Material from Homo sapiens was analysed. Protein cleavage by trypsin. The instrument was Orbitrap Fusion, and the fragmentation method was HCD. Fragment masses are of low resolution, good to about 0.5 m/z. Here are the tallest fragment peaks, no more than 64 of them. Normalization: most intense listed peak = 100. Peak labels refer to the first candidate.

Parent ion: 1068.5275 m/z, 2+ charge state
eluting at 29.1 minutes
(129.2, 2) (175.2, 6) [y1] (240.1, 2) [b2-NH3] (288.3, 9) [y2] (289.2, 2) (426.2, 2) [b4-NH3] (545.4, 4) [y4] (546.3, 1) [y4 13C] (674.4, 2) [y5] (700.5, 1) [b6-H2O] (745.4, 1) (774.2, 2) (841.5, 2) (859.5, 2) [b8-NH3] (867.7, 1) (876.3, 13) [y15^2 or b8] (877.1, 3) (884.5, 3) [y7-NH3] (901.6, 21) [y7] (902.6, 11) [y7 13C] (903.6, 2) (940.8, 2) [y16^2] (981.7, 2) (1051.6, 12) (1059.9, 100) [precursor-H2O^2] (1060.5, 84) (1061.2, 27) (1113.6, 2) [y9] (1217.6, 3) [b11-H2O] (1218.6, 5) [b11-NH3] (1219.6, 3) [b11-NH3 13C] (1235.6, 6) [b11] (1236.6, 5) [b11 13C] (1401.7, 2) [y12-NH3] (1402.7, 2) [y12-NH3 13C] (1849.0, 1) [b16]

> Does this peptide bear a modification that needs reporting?
No reportable modification.

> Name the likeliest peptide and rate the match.
* QQEGFKGTFPDAREQEIR, probability 99%

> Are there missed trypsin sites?
Missed sites: 2, after K6 and R13.

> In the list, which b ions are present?
b11 and b16.